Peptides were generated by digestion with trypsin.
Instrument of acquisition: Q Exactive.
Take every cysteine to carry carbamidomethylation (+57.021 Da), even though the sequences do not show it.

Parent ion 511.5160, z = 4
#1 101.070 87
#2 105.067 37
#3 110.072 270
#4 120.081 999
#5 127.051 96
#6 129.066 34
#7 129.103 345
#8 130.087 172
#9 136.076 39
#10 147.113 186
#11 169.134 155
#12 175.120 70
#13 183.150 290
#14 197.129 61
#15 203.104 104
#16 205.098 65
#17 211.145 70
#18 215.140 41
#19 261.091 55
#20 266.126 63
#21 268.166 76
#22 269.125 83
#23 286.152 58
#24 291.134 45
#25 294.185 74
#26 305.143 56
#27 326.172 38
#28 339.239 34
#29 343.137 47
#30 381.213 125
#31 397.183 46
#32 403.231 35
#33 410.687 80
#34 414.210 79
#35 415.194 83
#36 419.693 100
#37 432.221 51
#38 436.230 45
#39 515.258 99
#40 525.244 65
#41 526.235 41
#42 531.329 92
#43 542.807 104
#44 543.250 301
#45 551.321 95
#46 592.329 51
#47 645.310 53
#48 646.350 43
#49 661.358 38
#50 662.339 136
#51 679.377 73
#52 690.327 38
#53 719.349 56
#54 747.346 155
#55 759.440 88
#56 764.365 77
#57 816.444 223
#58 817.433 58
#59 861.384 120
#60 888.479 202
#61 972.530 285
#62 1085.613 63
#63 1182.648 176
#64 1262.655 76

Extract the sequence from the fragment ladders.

A neutral mass of 2042.035 Da follows from the precursor at m/z 511.5160 with charge 4+.

The y ions, taken from the C-terminus, build up from water plus a proton (19.018):
y1 147.113: +128.095 = K
y2 294.185: +147.072 = F
y3 381.213: +87.028 = S
y5 551.321: +170.108 = a gap (could be A + V, or G + L/I, in either order)
y6 679.377: +128.056 = Q
y7 816.444: +137.067 = H
y ion 972.530: +156.086 = a gap (could be R, or G + V, in either order)
y ion 1085.613: +113.083 = L/I
From the last y ion to the intact peptide (MH+): 957.43 = an unassigned stretch

b ladder, starting at 1.007 for a proton, read from the N-terminus:
b2 286.152: +285.145 = a gap (could be E + R, or V + W, in either order)
b3 415.194: +129.042 = E
b4 543.250: +128.056 = Q
b5 690.327: +147.077 = F
b6 747.346: +57.019 = G
b7 861.384: +114.038 = N

Between the cleavages of b 861.384 and y 1085.613, by the precursor mass: 97.05 = P

Putting the steps together: [gap 285.145]EQFGNPL[gap 156.086]HQ[gap 170.108]SFK. This is not a full sequence. Mass does not tell L from I, so L stands for either.

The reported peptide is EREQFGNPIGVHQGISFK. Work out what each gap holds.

- ER: calculated 285.144, observed 285.145
- GV: calculated 156.090, observed 156.086
- GI: calculated 170.106, observed 170.108
Its calculated mass is 2042.033 Da, and the precursor gives 2042.035.

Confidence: secure
Peak labels:
101.070: imm Q
110.072: imm H
120.081: imm F
129.103: y1-H2O
130.087: y1-NH3
147.113: y1
183.150: int PI-CO
205.098: int FG
211.145: int PI
266.126: int HQ
268.166: int PIG
269.125: b2-NH3
286.152: b2
294.185: y2
381.213: y3
397.183: b3-H2O
414.210: int REQ
415.194: b3
436.230: int HQGI
515.258: a4
525.244: b4-H2O
526.235: b4-NH3
543.250: b4
551.321: y5
661.358: y6-H2O
679.377: y6
690.327: b5
719.349: a6
747.346: b6
816.444: y7
861.384: b7
972.530: y9
1085.613: y10